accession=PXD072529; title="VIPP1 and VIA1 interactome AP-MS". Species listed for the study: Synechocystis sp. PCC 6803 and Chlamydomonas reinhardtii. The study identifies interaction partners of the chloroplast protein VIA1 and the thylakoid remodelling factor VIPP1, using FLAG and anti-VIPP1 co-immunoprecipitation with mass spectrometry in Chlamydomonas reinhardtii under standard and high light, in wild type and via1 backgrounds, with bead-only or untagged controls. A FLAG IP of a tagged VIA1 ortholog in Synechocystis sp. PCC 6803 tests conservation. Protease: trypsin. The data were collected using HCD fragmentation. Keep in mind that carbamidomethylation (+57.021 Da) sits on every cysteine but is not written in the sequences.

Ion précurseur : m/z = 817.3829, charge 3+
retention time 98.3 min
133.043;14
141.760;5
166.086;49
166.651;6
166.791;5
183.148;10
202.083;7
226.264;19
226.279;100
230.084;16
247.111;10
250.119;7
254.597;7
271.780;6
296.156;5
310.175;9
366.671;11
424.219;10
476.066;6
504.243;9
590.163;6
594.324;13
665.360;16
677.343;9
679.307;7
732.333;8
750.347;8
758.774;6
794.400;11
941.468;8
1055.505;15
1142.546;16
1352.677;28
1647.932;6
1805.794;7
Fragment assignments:
* 133.043 = Imm-C(cam)
* 247.111 = b2
* 310.175 = y2
* 424.219 = y3
* 504.243 = internal-PFSTA
* 594.324 = y5
* 665.360 = y6
* 679.307 = b6
* 732.333 = b7-H2O
* 750.347 = b7
* 794.400 = y7
* 941.468 = y8
* 1055.505 = y9
* 1142.546 = y10
* 1352.677 = y12
Putative peptide: VM(ox)PFSTACSTPLSNFEAGLNYK (99%)
Modifications: oxidation on M2 | Monoisotopic mass: 2449.1294 Da | Bond coverage: 12 of 21 | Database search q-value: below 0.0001 | From protein: isoleucine--tRNA ligase (CHLRE_16g651750v5, A8J9F3) | Residues: 181-202 | Species: Chlamydomonas reinhardtii | Measured neutral mass: 2449.127 Da